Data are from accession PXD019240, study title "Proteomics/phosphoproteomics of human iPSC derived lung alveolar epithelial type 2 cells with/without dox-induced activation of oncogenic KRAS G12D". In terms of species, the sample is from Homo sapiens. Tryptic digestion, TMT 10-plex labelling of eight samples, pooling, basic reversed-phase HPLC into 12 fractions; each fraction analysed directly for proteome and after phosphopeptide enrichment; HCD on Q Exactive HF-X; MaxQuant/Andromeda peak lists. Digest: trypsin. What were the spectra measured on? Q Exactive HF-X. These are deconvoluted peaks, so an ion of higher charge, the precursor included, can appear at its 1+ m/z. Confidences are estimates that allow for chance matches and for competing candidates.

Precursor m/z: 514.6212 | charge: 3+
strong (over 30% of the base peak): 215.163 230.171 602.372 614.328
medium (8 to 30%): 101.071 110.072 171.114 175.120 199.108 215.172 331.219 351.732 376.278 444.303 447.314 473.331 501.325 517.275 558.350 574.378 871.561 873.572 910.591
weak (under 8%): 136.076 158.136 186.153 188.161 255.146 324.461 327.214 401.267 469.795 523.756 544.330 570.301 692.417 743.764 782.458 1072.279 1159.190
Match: (tmt)-TLGTPTQPGSTPR - 0.99
Molecular formula: C63[13C]4H113N18[15N]O22 | Precursor error: +0.4 ppm | Bonds covered: 7 of 12 | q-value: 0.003 | Species: Homo sapiens | Stretches of unproven order: P5-Q7, G9-P12
Assigned peaks: immonium Q at 101.071; y(1) at 175.120; whole tag at 230.171; y(2)-17 at 255.146; b(1) at 331.219; b(2) at 444.303; a(3) at 473.331; b(3) at 501.325; y(5) at 517.275; a(4) at 574.378; b(4) at 602.372; y(6) at 614.328; b(6)-18 at 782.458